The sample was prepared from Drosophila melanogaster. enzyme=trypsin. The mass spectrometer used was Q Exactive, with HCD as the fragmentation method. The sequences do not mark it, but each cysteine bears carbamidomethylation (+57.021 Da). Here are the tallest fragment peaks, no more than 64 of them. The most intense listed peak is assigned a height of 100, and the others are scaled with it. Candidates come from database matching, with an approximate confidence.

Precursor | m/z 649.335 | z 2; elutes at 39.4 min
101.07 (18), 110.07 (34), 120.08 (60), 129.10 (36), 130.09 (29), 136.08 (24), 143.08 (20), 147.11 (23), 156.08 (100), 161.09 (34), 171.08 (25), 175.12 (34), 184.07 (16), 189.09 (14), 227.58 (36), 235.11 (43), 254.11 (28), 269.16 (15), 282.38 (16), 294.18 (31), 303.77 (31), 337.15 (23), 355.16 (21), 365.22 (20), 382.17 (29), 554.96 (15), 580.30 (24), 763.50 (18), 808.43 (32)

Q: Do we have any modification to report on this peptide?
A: None to report.

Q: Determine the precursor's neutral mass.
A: A neutral mass of 1296.655 Da follows from (m/z − 1.00728) × 2.

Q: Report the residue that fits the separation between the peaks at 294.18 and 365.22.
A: The gap amounts to 71.04; the matching residue is alanine (A) at residue mass 71.04.

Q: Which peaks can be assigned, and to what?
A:
y1	147.11
y2	294.18
y3	365.22
y5	580.30
y7	808.43
b2	189.09
y1-H2O	129.10
y1-NH3	130.09
b2-H2O	171.08
a2	161.09
immonium Q	101.07
immonium F	120.08

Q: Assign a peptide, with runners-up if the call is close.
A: {"TSTTVLDSQAFK": 0.99}